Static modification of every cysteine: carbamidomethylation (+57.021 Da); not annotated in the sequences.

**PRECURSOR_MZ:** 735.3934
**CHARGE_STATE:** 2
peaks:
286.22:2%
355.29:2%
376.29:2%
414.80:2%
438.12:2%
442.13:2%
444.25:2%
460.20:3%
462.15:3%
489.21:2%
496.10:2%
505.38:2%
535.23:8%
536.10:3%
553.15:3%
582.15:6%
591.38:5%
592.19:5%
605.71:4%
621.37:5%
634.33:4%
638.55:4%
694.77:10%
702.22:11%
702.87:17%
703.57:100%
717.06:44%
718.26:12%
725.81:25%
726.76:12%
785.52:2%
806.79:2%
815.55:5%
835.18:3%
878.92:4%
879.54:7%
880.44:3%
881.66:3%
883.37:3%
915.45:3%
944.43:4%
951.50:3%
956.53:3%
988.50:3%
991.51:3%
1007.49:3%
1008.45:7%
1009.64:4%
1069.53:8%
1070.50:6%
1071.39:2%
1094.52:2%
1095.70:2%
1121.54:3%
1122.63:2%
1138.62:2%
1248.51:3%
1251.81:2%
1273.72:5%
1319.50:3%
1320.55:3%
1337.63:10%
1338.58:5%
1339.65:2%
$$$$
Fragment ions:
y7: 879.54
y8 +E: 1008.45
y9 +I: 1121.54
y11 +SE: 1337.63
b4: 462.15
b5 +E: 591.38
b8 +YYA: 988.50
b10 +M[Oxidation]L: 1248.51
y5-H2O: 535.23
y8-NH3: 991.51
y11-NH3: 1320.55
b4-H2O: 444.25
y5-H2O isotope: 536.10
y7 isotope: 880.44
y8 isotope: 1009.64
y9 isotope: 1122.63
y11 isotope: 1338.58
Candidates, best first:
1) K[Label:2H(4)]SEIEYYAM[Oxidation]LAK[Label:2H(4)]	90%
Molecular formula: C66H96[2H]8N14O21S
Theoretical neutral mass: 1468.7723 Da
Matched intensity: 17%
Cleavages seen: 6 of 11
Protein: Large ribosomal subunit protein eL30 (RPL30, P62888)
Protein positions: 57-68

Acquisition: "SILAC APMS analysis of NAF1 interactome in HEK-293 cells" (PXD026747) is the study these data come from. The specimen is from Homo sapiens. Digestion was done with trypsin. Acquisition was done on LTQ Orbitrap Elite. MS2 resolution: low (0.5 m/z tolerance).